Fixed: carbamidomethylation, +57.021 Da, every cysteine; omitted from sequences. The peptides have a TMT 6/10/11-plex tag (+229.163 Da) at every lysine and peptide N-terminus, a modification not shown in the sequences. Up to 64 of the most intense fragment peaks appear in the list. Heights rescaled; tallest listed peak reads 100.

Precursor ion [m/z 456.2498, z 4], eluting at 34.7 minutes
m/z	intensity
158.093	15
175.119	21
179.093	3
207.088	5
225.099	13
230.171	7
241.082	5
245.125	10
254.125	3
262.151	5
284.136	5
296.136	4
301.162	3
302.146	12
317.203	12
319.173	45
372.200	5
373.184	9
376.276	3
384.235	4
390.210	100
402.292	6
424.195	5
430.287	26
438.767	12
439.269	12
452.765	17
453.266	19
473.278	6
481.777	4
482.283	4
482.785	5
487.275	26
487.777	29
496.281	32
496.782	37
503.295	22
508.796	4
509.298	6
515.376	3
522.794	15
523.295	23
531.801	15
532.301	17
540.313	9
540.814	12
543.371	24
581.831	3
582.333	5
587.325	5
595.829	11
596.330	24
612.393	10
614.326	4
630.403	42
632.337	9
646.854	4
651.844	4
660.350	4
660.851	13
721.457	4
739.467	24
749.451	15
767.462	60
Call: SLLSHHSAQELAGSR 0.99
Mods: only the fixed ones
Monoisotopic mass: 1820.9696 Da
Mass error: +0.3 ppm
Explained intensity: 80%
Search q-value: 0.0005
Protein match: Hydroxymethylglutaryl-CoA synthase, mitochondrial (Hmgcs2, P54869)
Neutral mass: 1820.970 Da
Specificity: one end was not made by the enzyme
Residues whose order the peaks leave open: none
Fragment ions: 390.21 [y4] | 767.46 [b5] | 319.17 [y3] | 630.40 [b4] | 496.78 [b7^2+ 13C] | 496.28 [b7^2+] | 487.78 [b7-H2O^2+ 13C] | 430.29 [b2] | 487.28 [b7-H2O^2+] | 739.47 [a5] | 543.37 [b3] | 503.30 [y5] | 175.12 [y1] | 453.27 [b6^2+ 13C] | 452.77 [b6^2+] | 532.30 [b8^2+ 13C] | 158.09 [y1-NH3] | 531.80 [b8^2+] | 749.45 [b5-H2O] | 522.79 [b8-H2O^2+] | 225.10 [int SH] | 302.15 [y3-NH3] | 317.20 [b1] | 595.83 [b9^2+] | 612.39 [b4-H2O] | 245.13 [y2-NH3] | 373.18 [y4-NH3] | 632.34 [y6] | 230.17 [cleaved tag] | 402.29 [a2] | 262.15 [y2] | 372.20 [y4-H2O] | 424.20 [int HSAQ] | 207.09 [int SH-H2O] | 384.24 [b5^2+] | 660.35 [b10^2+] | 296.14 [int HSA] | 614.33 [y6-H2O] | 301.16 [y3-H2O] | 515.38 [a3]

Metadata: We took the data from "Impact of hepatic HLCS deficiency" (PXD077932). This one is from Mus musculus. Protease for the digest: trypsin. Tandem mass spectra were obtained on Orbitrap Fusion Lumos by means of HCD fragmentation.